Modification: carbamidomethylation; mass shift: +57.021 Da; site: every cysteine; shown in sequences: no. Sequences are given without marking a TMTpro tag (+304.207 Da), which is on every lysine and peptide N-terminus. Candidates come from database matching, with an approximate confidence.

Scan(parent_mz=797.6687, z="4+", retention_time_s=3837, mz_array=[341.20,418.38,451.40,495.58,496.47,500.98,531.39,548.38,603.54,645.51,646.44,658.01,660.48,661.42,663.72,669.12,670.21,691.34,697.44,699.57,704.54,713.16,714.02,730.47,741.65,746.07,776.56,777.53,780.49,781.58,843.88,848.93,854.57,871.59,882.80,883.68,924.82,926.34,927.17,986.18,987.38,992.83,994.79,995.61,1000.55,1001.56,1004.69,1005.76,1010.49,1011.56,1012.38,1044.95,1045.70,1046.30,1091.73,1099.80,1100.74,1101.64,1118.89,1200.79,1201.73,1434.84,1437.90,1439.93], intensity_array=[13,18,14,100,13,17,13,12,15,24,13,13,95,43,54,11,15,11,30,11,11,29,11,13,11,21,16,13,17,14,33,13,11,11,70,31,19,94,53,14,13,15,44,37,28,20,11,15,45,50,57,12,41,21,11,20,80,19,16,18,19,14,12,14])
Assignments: 495.58 (y6++), 660.48 (b3), 926.34 (y15++), 882.80 (y14++), 663.72 (y16+++), 994.79 (y16++), 661.42 (b3 13C), 843.88 (y21+++), 713.16 (b10++), 1000.55 (b6), 645.51 (y3), 746.07 (y11++), 1001.56 (b6 13C), 1099.80 (b7), 418.38 (b1), 1200.79 (b8), 776.56 (y4), 603.54 (y8++), 451.40 (y1), 646.44 (y3 13C), 548.38 (y2), 1044.95 (y17++), 741.65 (b11++), 871.59 (b5)
Candidate: IIEPNEVTHSGDTGVETDGRMPPK - 99%
Chemical formula: C124[13C]14H225N33[15N]4O46S | Calculated mass: 3186.6476 Da | Precursor error: -0.6 ppm | Matched intensity: 49% | Bonds covered: 16 of 23 | Protein: Isoform 3 of Xaa-Pro aminopeptidase 1 (XPNPEP1, Q9NQW7-3)

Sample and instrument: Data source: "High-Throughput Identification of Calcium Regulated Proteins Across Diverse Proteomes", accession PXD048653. The sample derives from Homo sapiens. Recorded for this sample: strain: HEK293T; material: cell lysate, soluble fraction after heating; treatment: thermal gradient 42-62 °C (PISA); fraction: 2. Digestion: trypsin. Acquired on Orbitrap Eclipse with CID. Fragment tolerance: 0.5 m/z.